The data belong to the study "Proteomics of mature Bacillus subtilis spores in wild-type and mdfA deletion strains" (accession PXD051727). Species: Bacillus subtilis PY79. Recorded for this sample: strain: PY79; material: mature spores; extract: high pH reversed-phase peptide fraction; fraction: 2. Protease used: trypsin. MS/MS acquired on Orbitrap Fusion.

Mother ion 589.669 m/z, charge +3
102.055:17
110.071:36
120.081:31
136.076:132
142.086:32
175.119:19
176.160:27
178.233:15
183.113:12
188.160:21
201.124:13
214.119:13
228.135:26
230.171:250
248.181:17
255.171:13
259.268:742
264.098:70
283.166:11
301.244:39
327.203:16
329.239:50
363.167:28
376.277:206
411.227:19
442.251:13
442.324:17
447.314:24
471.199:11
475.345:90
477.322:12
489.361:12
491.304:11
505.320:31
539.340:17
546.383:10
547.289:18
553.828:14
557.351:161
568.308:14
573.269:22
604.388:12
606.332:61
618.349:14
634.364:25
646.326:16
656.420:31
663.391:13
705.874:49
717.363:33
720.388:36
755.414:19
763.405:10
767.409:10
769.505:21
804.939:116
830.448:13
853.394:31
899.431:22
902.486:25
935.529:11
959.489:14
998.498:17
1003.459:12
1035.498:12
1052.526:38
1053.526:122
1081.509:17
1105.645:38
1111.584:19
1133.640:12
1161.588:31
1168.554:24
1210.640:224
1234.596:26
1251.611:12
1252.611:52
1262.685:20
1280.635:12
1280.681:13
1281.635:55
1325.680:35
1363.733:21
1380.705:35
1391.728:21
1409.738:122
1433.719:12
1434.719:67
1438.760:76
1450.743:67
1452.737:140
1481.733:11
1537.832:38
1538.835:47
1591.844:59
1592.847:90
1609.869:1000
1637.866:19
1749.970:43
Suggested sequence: (+229.16)-VLDVIVNEEEK(+229.16) + a sodium ion in place of a proton (+21.982 Da) (site open) (prob. 90%)
Protein: Transcription termination/antitermination protein NusA (nusA, P32727); Protein's organism: Bacillus subtilis; Neutral mass: 1765.985 Da
What each peak is:
376.277: y(1) +K(+229.16)
505.320: y(2) +E
634.364: y(3) +E
899.431: y(5) +NE(+21.98)
998.498: y(6) +V
1111.584: y(7) +I
1325.680: y(9) +DV
1438.760: y(10) +L
329.239: b(1) +(+229.16)-V
442.324: b(2) +L
557.351: b(3) +D
656.420: b(4) +V
769.505: b(5) +I
1133.640: b(8) +VNE(+21.98)
1262.685: b(9) +E
1391.728: b(10) +E
547.289: y(7)-H2O^2
539.340: b(3)-H2O
301.244: a(1)
1105.645: a(8)
1363.733: a(10)
102.055: E immonium
230.171: cleaved tag